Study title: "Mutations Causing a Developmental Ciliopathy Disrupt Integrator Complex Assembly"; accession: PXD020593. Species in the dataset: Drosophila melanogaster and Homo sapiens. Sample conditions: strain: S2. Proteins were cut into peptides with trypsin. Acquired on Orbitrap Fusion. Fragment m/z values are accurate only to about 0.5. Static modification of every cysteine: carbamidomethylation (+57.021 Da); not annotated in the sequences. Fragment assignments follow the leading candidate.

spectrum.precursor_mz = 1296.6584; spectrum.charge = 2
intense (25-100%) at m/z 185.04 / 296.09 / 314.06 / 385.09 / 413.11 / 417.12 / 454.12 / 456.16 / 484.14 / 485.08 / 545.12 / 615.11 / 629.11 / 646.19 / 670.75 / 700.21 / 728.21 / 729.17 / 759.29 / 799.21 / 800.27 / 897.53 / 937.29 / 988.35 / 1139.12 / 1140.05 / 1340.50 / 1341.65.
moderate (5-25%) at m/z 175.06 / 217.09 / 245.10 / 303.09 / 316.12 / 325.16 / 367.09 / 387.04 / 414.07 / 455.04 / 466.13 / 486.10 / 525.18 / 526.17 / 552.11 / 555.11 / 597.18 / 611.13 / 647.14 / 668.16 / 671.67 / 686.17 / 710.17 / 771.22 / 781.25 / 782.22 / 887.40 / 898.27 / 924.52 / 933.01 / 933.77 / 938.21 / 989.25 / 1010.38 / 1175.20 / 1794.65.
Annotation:
175.06: y1
303.09: y2
417.12: y3
545.12: y4
646.19: y5
759.29: y6
887.40: y7
988.35: y8
1340.50: y12
670.75: y12^2
897.53: y16^2
933.01: y17^2
1139.12: y21^2
245.10: b2
316.12: b3
413.11: b4
629.11: b6
728.21: b7
799.21: b8
611.13: b6-H2O
710.17: b7-H2O
781.25: b8-H2O
217.09: a2
385.09: a4
700.21: a7
771.22: a8
414.07: b4 isotope
647.14: y5 isotope
782.22: b8-H2O isotope
800.27: b8 isotope
989.25: y8 isotope
1341.65: y12 isotope
Top candidate: MLAPSEVAPINEPPSATQITQNQR
ID confidence: 99%
Runners-up: none found
Precursor mass error: +0.3 ppm
Backbone bonds with an ion: 15 of 23
Protein: CIN85 and CD2AP related, isoform C (cindr, Q9VA36)
Residues: 311-334
Precursor neutral mass: 2591.302 Da